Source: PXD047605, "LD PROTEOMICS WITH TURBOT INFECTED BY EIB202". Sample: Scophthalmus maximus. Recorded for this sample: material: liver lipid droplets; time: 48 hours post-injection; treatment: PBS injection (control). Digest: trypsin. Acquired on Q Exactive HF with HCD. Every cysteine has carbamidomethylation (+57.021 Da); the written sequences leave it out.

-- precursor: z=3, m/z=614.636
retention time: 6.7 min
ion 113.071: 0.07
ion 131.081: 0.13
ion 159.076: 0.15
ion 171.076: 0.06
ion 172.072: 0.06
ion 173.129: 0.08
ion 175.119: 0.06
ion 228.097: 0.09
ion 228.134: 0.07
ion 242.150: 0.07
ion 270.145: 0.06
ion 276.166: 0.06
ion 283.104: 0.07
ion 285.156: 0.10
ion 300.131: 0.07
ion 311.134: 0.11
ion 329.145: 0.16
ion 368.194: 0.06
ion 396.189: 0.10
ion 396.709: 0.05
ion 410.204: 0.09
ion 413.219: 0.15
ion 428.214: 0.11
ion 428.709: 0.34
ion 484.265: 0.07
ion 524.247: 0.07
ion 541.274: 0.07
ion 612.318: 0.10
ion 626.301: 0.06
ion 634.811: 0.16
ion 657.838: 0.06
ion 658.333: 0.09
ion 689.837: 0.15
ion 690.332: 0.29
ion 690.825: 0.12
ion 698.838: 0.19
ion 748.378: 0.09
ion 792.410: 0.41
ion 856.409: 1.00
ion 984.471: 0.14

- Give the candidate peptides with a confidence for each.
  #1 GTSTVQGNLQPM[Oxidation]QAHTR (firm, 99%)

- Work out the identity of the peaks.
  175.119: y_1; 276.166: y_2; 413.219: y_3; 484.265: y_4; 612.318: y_5; 856.409: y_7; 428.709: y_7 2+; 984.471: y_8; 634.811: y_11 2+; 698.838: y_12 2+; 748.378: y_13 2+; 159.076: b_2; 792.410: y_7-CH4SO; 396.709: y_7-CH4SO 2+; 626.301: y_11-NH3 2+; 689.837: y_12-H2O 2+; 690.332: y_12-NH3 2+; 228.097: b_3-H2O; 329.145: b_4-H2O; 428.214: b_5-H2O; 131.081: a_2; 172.072: internal GN; 228.134: internal VQ; 242.150: internal LQ; 285.156: internal VQG; 300.131: internal QGN